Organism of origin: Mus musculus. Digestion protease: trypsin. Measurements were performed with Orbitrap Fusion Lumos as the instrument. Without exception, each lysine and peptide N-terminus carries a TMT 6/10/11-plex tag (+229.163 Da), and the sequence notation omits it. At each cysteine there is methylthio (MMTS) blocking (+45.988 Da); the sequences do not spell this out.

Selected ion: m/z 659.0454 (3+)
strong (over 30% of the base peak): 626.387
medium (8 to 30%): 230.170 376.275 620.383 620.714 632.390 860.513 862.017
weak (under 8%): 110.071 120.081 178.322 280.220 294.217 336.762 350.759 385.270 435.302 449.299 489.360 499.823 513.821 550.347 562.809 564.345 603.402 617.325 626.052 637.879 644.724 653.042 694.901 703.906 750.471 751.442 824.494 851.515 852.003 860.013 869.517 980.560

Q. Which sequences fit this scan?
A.
- KLS[+79.9663]QETFNIK: 0.99

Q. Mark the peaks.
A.
p-H3PO4+++ 626.387
tag ion 230.170
y1 376.275
b3-H3PO4++ 385.270
b8-H3PO4++ 694.901
y5 851.515
y4 750.471
y3 603.402
b5-H3PO4++ 513.821
y2 489.360
b6-H3PO4++ 564.345
p-H2O+++ 653.042
b7-H3PO4++ 637.879
b4-H3PO4++ 449.299
b1++ 294.217
b2++ 350.759
immonium F 120.081
b9-H3PO4++ 751.442
y6 980.560
b5++ 562.809

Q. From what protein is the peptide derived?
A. Nibrin (Nbn, Q9R207), residues 396 to 405.